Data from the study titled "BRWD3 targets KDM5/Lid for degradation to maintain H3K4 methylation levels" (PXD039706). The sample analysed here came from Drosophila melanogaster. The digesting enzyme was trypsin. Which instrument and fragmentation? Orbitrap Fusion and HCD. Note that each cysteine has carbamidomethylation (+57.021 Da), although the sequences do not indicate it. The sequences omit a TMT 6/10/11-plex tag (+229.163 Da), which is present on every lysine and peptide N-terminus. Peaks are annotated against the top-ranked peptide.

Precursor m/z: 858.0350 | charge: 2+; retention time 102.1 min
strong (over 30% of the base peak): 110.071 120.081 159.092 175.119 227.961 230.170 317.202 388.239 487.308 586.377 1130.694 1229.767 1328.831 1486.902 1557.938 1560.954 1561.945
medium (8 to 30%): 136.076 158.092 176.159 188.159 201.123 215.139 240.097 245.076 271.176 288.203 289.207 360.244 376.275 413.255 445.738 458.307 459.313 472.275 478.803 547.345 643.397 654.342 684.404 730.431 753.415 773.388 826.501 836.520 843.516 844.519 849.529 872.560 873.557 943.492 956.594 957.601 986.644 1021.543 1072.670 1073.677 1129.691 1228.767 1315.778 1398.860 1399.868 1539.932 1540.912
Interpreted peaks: 175.119 y1 +R, 288.203 y2 +L, 458.307 y4 +GI, 872.560 y8, 1072.670 y10 +SI, 1129.691 y11 +G, 1228.767 y12 +V, 1398.860 y14 +AV, 317.202 b1 +S, 388.239 b2 +A, 487.308 b3 +V, 586.377 b4 +V, 643.397 b5 +G, 730.431 b6 +S, 843.516 b7 +I, 956.594 b8 +I, 158.092 y1-17, 271.176 y2-17, 289.207 a1, 360.244 a2, 459.313 a3, 849.529 p-17^2, 230.170 intact tag, 1073.677 y10+i
Putative peptide: SAVVGSIITSLGILR (99%)
PTMs: only the fixed ones; Elemental formula: C74[13C]4H140N19[15N]O22; Monoisotopic mass: 1714.0556 Da; Explained intensity: 43%; Cleavages seen: 11 of 14; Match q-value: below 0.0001; Source protein: GH07286p (Dmel\CG13850, Q9VD14); Taxon: Drosophila melanogaster; Observed mass: 1714.055 Da; Order not shown by the fragments: T9-L11, G12-I13